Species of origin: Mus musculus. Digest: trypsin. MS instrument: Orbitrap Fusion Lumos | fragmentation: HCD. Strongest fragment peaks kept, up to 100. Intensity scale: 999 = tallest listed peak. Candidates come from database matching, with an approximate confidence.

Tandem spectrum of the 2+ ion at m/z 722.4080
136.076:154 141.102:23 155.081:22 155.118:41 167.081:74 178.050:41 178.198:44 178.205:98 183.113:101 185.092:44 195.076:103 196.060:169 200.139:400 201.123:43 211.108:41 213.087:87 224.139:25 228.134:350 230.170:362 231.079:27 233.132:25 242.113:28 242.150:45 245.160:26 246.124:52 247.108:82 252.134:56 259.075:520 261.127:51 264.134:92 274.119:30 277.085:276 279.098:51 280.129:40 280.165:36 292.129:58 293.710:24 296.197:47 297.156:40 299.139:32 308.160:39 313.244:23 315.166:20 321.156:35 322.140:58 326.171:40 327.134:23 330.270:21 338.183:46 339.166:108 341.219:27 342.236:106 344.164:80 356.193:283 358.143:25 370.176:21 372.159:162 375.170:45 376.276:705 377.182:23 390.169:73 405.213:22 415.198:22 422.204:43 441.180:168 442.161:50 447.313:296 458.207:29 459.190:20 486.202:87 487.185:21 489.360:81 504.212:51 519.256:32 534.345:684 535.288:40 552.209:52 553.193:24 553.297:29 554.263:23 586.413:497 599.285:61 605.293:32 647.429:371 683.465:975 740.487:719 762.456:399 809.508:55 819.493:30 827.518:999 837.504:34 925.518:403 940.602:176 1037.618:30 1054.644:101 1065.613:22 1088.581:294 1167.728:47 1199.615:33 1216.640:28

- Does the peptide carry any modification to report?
  Yep: oxidation on M2 and a TMT 6/10/11-plex tag on K11.

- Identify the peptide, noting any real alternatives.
  1) EM[+15.9949]LNISGPPLK[+229.1629]	very strong, 99%

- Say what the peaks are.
  827.52 -> y6 | 683.47 -> y4 | 740.49 -> y5 | 376.28 -> y1 | 259.08 -> b2-H2O | 586.41 -> y3 | 200.14 -> internal LN-CO | 230.17 -> intact tag | 228.13 -> internal LN | 277.09 -> b2 | 940.60 -> y7 | 372.16 -> b3-H2O | 339.17 -> internal SGPP | 183.11 -> internal IS-H2O | 1054.64 -> y8 | 213.09 -> b2-CH4SO | 486.20 -> b4-H2O | 489.36 -> y2 | 390.17 -> b3 | 599.29 -> b5-H2O | 252.13 -> internal GPP | 809.51 -> y6-H2O | 504.21 -> b4 | 261.13 -> internal M[+15.9949]L | 1167.73 -> y9 | 375.17 -> internal M[+15.9949]LN | 201.12 -> internal IS | 297.16 -> internal NIS-H2O | 326.17 -> b3-CH4SO | 1037.62 -> y8-NH3 | 553.30 -> b5-CH4SO | 242.11 -> internal SGP | 341.22 -> internal LNI | 233.13 -> internal M[+15.9949]L-CO | 155.08 -> internal GP | 487.19 -> b4-NH3 | 315.17 -> internal NIS